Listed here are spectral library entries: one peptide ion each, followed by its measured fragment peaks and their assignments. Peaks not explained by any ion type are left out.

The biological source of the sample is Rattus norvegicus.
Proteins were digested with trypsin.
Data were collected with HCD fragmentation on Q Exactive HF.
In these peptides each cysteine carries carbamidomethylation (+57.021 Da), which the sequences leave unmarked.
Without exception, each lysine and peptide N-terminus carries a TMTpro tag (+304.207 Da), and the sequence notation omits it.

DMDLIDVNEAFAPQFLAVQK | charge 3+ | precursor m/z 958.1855
<peaks>
120.0811=526 [imm. F]
169.0974=77 [internal AP]
187.1079=134 [internal DV-CO]
198.1240=104 [internal PQ-CO]
214.1189=88 [internal VN]
215.1028=79 [internal DV]
226.0824=159 [internal NE-H2O]
226.1187=945 [internal PQ]
229.1185=162 [internal DL]
244.0930=325 [internal NE]
305.2145=282 [cleaved tag]
315.1299=117 [internal NEA]
329.1458=93 [internal DVN]
373.1872=601 [internal PQF]
420.2415=216 [b1]
444.2242=92 [internal FAPQ]
451.3202=845 [y1]
458.1883=77 [internal DVNE]
486.2720=119 [internal PQFL]
551.2824=108 [b2]
557.3094=126 [internal PQFLA]
561.3687=109 [y2-H2O]
562.3524=271 [y2-NH3]
579.3790=641 [y2]
666.3090=874 [b3]
678.4473=427 [y3]
749.4849=393 [y4]
779.3936=991 [b4]
862.5687=164 [y5]
892.4776=509 [b5]
1007.5048=999 [b6]
1009.6371=89 [y6]
1106.5728=257 [b7]
1234.7478=139 [y8]
</peaks>
Confidence: 99%

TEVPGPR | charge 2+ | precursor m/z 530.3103
<peaks>
155.0817=123 [internal PG]
158.0927=94 [y1-NH3]
175.1192=238 [y1]
255.1453=393 [y2-NH3]
272.1720=67 [y2]
305.2145=121 [cleaved tag]
312.1668=285 [y3-NH3]
329.1934=125 [y3]
406.2620=154 [b1]
409.2196=999 [y4-NH3]
426.2462=467 [y4]
507.3097=80 [a2]
508.2884=65 [y5-NH3]
517.2950=34 [b2-H2O]
525.3150=606 [y5]
535.3054=488 [b2]
606.3796=79 [a3]
634.3736=256 [b3]
654.3575=49 [y6]
788.4477=60 [b5]
</peaks>
Confidence: 99%